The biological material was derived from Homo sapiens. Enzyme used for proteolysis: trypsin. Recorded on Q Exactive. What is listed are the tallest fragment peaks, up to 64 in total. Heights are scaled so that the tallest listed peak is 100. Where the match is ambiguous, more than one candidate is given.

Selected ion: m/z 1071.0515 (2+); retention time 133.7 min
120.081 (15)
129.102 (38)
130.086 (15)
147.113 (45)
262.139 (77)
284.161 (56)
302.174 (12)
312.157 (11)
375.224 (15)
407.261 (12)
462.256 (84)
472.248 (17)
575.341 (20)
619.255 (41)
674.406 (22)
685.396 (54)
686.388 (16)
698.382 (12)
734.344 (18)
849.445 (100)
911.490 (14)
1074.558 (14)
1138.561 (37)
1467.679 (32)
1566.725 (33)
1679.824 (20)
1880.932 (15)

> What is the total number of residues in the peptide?
The peptide is 19 residues long.

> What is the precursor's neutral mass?
2140.088 Da, from (m/z − 1.00728) × 2.

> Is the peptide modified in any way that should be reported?
No, none.

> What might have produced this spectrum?
VRTDITYPAGFMDVISIDK
ID confidence: 99%

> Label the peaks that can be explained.
m/z 120.08: immonium F
m/z 129.10: y1-H2O
m/z 130.09: y1-NH3
m/z 147.11: y1
m/z 262.14: y2
m/z 375.22: y3
m/z 462.26: y4
m/z 472.25: b4
m/z 575.34: y5
m/z 619.26: internal PAGFMD
m/z 674.41: y6
m/z 686.39: b6
m/z 734.34: b13++
m/z 849.45: b7
m/z 1074.56: b10
m/z 1467.68: b13

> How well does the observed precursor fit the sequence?
Referenced to the computed m/z of 1071.0510, the error is +0.5 ppm.

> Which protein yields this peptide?
Small ribosomal subunit protein eS4, X isoform (RPS4X, P62701), residues 76 to 94.